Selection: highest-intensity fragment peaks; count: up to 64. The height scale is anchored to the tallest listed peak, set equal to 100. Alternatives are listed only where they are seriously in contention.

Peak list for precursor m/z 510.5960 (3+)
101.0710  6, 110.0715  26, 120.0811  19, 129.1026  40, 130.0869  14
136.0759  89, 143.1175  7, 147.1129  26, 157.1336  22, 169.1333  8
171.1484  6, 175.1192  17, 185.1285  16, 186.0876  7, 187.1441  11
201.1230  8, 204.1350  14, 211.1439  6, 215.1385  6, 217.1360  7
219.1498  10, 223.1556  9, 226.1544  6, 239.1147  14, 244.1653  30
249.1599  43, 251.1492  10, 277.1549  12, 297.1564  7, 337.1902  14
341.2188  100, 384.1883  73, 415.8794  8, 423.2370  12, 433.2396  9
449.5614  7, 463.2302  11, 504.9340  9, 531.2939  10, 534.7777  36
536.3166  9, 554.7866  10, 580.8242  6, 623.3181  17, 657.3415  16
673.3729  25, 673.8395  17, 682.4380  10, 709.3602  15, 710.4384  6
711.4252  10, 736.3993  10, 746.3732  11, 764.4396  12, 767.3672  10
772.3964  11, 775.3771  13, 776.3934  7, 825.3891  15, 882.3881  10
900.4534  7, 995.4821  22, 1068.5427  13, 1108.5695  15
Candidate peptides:
1) YLANPAQYHVEPK - confident
Error: -0.8 ppm; Cleavages seen: 6 of 12; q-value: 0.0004; From protein: Ubiquinone biosynthesis protein UbiU (ubiU, Q9KU71); Organism: Vibrio cholerae; Precursor neutral mass: 1528.766 Da; Stretches of unproven order: Y1-L2, A3-N4, P5-A6, Y8-E11
Matched peaks: Imm-Q (101.0710), Imm-H (110.0715), y1-H2O+ (129.1026), y1-NH3+ (130.0869), Imm-Y (136.0759), y1+ (147.1129), y2-H2O+ (226.1544), y2+ (244.1653), a2+ (249.1599), b2+ (277.1549), PAQ internal (297.1564), HVEP internal (463.2302), y9++ (534.7777), y6+ (772.3964), y7+ (900.4534), y9+ (1068.5427)
Looks chimeric with: IATHILDYRDEGK (3+), giving b2+ (185.1285), y2+ (204.1350), b4+ (423.2370), b5+ (536.3166), y6+ (767.3672), y7+ (882.3881), y8+ (995.4821), y9+ (1108.5695)

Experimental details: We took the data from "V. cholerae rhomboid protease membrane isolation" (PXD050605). The sample material stems from Vibrio cholerae O1 biovar El Tor str. N16961. Proteins were cut into peptides with trypsin. Measurements were performed with Orbitrap Fusion Lumos as the instrument.